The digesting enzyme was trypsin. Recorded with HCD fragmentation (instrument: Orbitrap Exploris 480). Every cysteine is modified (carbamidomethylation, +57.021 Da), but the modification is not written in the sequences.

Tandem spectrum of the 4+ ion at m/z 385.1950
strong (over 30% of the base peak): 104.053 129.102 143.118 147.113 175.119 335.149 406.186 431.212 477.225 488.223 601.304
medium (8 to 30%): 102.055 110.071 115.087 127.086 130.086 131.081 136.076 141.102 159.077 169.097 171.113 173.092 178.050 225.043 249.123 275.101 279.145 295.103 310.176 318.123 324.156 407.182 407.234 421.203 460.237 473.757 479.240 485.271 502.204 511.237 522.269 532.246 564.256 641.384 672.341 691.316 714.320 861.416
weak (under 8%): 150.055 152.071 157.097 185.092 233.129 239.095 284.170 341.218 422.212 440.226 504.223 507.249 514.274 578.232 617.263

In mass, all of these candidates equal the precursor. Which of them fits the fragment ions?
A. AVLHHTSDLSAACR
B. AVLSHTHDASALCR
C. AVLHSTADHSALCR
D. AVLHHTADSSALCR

Answer: A

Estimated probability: 99%
Fragment matches: 175.119 y1 | 335.149 y2 | 406.186 y3 | 477.225 y4 | 564.256 y5 | 171.113 b2 | 861.416 b8 | 431.212 b8(2+) | 318.123 y2-NH3 | 422.212 b8-H2O(2+) | 522.269 b10-H2O(2+) | 143.118 a2 | 110.071 H immonium